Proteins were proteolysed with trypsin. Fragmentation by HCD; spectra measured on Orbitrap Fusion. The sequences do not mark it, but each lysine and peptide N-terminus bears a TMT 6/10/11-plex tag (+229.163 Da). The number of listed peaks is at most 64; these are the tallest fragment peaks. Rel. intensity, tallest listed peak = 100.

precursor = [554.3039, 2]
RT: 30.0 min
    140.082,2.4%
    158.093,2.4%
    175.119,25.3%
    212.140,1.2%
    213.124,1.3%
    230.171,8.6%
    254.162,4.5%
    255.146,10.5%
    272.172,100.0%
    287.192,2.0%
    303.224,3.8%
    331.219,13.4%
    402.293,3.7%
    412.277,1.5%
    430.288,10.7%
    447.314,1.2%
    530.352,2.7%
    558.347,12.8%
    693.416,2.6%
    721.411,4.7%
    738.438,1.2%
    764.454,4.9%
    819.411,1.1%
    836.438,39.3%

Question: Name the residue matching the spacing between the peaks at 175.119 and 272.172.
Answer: The gap is 97.053, which matches proline (P), residue mass 97.053.

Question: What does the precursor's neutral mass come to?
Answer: 1106.593 Da, from (m/z − 1.00728) × 2.

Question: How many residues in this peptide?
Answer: It contains 7 residues.

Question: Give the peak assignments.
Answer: 272.172 = y(2) | 836.438 = b(5) | 175.119 = y(1) | 331.219 = b(1) | 558.347 = b(3) | 430.288 = b(2) | 255.146 = y(2)-NH3 | 230.171 = cleaved tag | 721.411 = b(4) | 254.162 = y(2)-H2O | 303.224 = a(1) | 402.293 = a(2) | 530.352 = a(3) | 693.416 = a(4) | 158.093 = y(1)-NH3 | 412.277 = b(2)-H2O | 819.411 = b(5)-NH3

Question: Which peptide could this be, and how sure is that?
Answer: TVQYDPR - very high

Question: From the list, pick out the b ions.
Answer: b1, b2, b3, b4 and b5.

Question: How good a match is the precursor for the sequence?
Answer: Error +0.8 ppm vs. calculated m/z 554.3034.

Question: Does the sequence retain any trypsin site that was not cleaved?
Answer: None.

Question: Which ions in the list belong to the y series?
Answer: y1 and y2.